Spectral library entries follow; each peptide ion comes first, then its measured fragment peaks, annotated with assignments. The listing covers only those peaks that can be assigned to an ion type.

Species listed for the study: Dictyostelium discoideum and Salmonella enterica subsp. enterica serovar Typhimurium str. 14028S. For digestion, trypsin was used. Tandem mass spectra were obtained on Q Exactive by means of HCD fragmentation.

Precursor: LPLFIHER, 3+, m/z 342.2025
110.071 17 immonium H
120.081 32 immonium F
158.092 1 y1-NH3
175.118 30 y1
183.149 93 a2
211.143 42 b2
221.113 18 y3++
233.164 38 int. LF-CO
251.149 2 int. IH
261.159 16 int. LF
267.109 2 int. HE
277.654 11 y4++
304.161 17 y2
304.507 47 y7+++
351.189 23 y5++
358.211 19 int. PLF
398.218 4 int. FIH
407.731 25 y6++
424.193 8 y3-NH3
441.219 51 y3
456.255 9 y7++
554.302 58 y4
684.340 5 y5-NH3
701.370 100 y5
797.421 1 y6-NH3
814.454 35 y6
Confidence in the match: 99%

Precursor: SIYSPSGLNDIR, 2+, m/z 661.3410
136.075 87 immonium Y
157.096 2 int. SP-CO
167.081 3 int. SP-H2O
173.128 100 a2
175.119 18 y1
185.091 6 int. SP
201.122 44 b2
223.107 13 int. YS-CO
251.101 20 int. YS
258.144 2 int. SGL
288.202 53 y2
364.185 14 b3
436.233 47 y8++
451.217 4 b4
479.749 6 y9++
517.268 3 y4
552.275 3 y10-H2O++
584.264 7 int. PSGLND
687.375 12 y6
774.409 20 y7
871.460 88 y8
958.490 39 y9
1121.550 42 y10
Confidence in the match: 99%

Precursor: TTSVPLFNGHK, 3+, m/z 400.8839
110.071 24 immonium H
120.080 90 immonium F
129.102 29 y1-H2O
130.086 100 y1-NH3
147.112 30 y1
159.112 75 int. SV-CO
171.076 8 int. TS-H2O
175.105 49 a2
183.148 49 int. PL-CO
185.091 10 b2-H2O
187.107 12 int. SV
189.086 9 int. TS
195.085 9 int. GH
197.127 5 int. VP
203.102 29 b2
211.143 26 int. PL
272.123 20 b3-H2O
284.170 14 y2
309.126 9 int. NGH
341.191 18 y3
371.191 19 b4-H2O
406.722 92 y7++
438.207 12 y4-NH3
455.233 32 y4
468.242 6 b5-H2O
585.279 10 y5-NH3
602.302 74 y5
666.333 13 int. PLFNGH
715.384 32 y6
795.409 6 y7-NH3
812.437 66 y7
Confidence in the match: 99%

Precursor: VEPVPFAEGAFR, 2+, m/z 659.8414
102.055 5 immonium E
120.081 47 immonium F
169.133 49 int. PV-CO
175.118 21 y1
197.127 35 int. PV
201.123 29 a2
217.133 9 int. PF-CO
229.117 28 b2
245.127 7 int. PF
326.169 8 b3
447.724 56 y8++
450.245 7 y4
579.278 5 y5
650.318 19 y6
797.396 12 y7
894.444 100 y8
Confidence in the match: 99%

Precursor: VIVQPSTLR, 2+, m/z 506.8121
101.071 5 immonium Q
175.119 13 y1
185.165 73 a2
187.144 2 int. TL-CO
200.139 3 int. VQ-CO
213.160 57 b2
215.139 3 int. TL
228.134 22 int. VQ
287.171 9 y5++
288.203 3 y2
312.229 7 b3
341.219 3 int. IVQ
342.195 10 y6-H2O++
476.281 5 y4
556.310 5 y5-NH3
573.335 100 y5
683.387 6 y6-H2O
684.372 10 y6-NH3
701.394 29 y6
783.432 3 y7-NH3
800.461 67 y7
913.548 4 y8
Confidence in the match: 99%